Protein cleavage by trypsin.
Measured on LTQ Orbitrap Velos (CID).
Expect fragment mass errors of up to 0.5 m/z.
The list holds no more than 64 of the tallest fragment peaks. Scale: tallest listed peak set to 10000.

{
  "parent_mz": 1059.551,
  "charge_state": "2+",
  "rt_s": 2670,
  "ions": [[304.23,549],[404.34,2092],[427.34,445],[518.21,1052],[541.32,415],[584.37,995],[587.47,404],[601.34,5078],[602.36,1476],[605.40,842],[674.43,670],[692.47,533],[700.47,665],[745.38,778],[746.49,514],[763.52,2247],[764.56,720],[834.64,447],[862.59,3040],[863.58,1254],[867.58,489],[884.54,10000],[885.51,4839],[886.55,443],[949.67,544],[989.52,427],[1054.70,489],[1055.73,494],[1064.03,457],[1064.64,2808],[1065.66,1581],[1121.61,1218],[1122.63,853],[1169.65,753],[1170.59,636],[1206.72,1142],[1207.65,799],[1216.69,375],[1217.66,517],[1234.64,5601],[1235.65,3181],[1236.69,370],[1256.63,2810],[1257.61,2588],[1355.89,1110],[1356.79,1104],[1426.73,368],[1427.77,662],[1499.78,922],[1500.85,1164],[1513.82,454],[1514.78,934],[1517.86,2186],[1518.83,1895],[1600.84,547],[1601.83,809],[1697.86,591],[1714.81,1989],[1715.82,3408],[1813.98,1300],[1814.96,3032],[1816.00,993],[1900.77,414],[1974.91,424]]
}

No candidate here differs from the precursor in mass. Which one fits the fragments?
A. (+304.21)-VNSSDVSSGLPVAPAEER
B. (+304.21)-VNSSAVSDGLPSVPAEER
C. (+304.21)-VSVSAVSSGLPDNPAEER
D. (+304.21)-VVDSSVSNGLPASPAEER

Choose B, (+304.21)-VNSSAVSDGLPSVPAEER. Totals of matched b and y ions: 12 for A, 24 for B, 7 for C and 7 for D.

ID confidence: near certain, 99%
Ions assigned:
y2	304.23
b1	404.34
b2	518.21
y5-NH3	584.37
b3-H2O	587.47
y5	601.34
y5 M+1	602.36
b3	605.40
b4-H2O	674.43
b4	692.47
y6	700.47
b5-H2O	745.38
b5	763.52
b5 M+1	764.56
a6	834.64
b6	862.59
b6 M+1	863.58
y8-NH3	867.58
y8	884.54
y8 M+1	885.51
b7	949.67
y10	1054.70
b8	1064.64
b8 M+1	1065.66
b9	1121.61
b9 M+1	1122.63
y11	1169.65
y11 M+1	1170.59
a10	1206.72
b10-H2O	1216.69
b10-NH3	1217.66
b10	1234.64
b10 M+1	1235.65
y12	1256.63
y12 M+1	1257.61
y13	1355.89
y13 M+1	1356.79
y14	1426.73
b13-H2O	1499.78
b13-NH3	1500.85
y15	1513.82
b13	1517.86
b13 M+1	1518.83
y16	1600.84
y17-NH3	1697.86
y17	1714.81
b16	1814.96
b16 M+1	1816.00